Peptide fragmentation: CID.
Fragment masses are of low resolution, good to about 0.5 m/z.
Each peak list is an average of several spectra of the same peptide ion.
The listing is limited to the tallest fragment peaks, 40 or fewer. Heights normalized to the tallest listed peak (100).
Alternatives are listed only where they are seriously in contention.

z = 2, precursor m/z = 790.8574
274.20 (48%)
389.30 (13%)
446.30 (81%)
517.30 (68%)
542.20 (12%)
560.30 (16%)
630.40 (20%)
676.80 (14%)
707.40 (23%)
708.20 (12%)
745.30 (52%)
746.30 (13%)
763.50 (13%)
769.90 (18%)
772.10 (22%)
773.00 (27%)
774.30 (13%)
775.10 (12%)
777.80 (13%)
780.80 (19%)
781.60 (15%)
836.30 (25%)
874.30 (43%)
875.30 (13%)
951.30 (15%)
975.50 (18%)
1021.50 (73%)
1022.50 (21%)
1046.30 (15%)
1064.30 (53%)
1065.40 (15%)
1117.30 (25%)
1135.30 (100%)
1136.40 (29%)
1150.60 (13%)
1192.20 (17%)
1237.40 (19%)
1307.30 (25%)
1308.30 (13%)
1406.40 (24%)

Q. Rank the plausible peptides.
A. DLDSEFEDLAGDVR
Reliability: high, 99%
Other contenders: -

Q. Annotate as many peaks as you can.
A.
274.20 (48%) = y2
389.30 (13%) = y3
446.30 (81%) = y4
517.30 (68%) = y5
542.20 (12%) = b5-H2O
560.30 (16%) = b5
630.40 (20%) = y6
676.80 (14%) = y12²⁺
707.40 (23%) = b6
708.20 (12%) = ?
745.30 (52%) = y7
746.30 (13%) = y7 13C
763.50 (13%) = ?
769.90 (18%) = ?
772.10 (22%) = ?
773.00 (27%) = ?
774.30 (13%) = ?
775.10 (12%) = ?
777.80 (13%) = ?
780.80 (19%) = ?
781.60 (15%) = ?
836.30 (25%) = b7
874.30 (43%) = y8
875.30 (13%) = y8 13C
951.30 (15%) = b8
975.50 (18%) = ?
1021.50 (73%) = y9
1022.50 (21%) = y9 13C
1046.30 (15%) = b9-H2O
1064.30 (53%) = b9
1065.40 (15%) = b9 13C
1117.30 (25%) = b10-H2O
1135.30 (100%) = b10
1136.40 (29%) = b10 13C
1150.60 (13%) = y10
1192.20 (17%) = b11
1237.40 (19%) = y11
1307.30 (25%) = b12
1308.30 (13%) = b12 13C
1406.40 (24%) = b13

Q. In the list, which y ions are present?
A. y2, y3, y4, y5, y6, y7, y8, y9, y10, y11 and y12.

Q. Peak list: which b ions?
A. b5, b6, b7, b8, b9, b10, b11, b12 and b13.